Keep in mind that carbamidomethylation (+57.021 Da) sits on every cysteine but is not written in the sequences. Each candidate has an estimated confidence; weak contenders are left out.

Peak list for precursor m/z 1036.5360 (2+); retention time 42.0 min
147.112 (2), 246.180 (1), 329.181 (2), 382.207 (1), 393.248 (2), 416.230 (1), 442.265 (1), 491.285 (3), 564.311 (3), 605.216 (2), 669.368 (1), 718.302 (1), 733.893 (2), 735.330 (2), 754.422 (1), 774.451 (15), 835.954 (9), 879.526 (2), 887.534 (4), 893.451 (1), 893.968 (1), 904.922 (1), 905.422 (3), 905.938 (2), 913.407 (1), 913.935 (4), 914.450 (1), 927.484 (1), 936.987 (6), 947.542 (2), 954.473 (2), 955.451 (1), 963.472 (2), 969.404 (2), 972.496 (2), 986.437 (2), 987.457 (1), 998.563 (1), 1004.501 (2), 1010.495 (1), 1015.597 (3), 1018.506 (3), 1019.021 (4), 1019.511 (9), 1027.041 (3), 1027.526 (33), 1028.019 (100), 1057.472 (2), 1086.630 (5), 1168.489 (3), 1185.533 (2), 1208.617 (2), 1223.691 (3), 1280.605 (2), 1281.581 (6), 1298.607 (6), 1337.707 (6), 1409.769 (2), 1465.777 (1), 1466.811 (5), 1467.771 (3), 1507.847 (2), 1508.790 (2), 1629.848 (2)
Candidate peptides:
1) QASDYGINHAQLPLGNFVK - near certain
Formula: C93H142N26O28 | Precursor neutral mass: 2071.057 Da
Peak assignments: 147.11 is y(1), 246.18 is y(2), 382.21 is internal PLGN, 393.25 is y(3), 564.31 is y(5), 605.22 is b(6)-NH3, 669.37 is y(12)++, 718.30 is b(7)-NH3, 735.33 is b(7), 754.42 is y(14)++, 774.45 is y(7), 835.95 is y(15)++, 887.53 is y(8), 893.45 is y(16)++, 904.92 is b(17)-H2O++, 905.42 is b(17)-NH3++, 913.94 is b(17)++, 936.99 is y(17)++, 954.47 is b(18)-H2O++, 963.47 is b(18)++, 969.40 is b(9)-NH3, 972.50 is y(18)++, 986.44 is b(9), 998.56 is y(9)-NH3, 1015.60 is y(9), 1027.53 is parent-H2O++, 1028.02 is parent-NH3++, 1057.47 is b(10), 1086.63 is y(10), 1168.49 is b(11)-NH3, 1185.53 is b(11), 1223.69 is y(11), 1280.61 is b(12)-H2O, 1281.58 is b(12)-NH3, 1298.61 is b(12), 1337.71 is y(12), 1507.85 is y(14)

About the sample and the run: Sample conditions: run type: standard. Fragmentation technique: HCD. These are synthetic peptides, not a digest.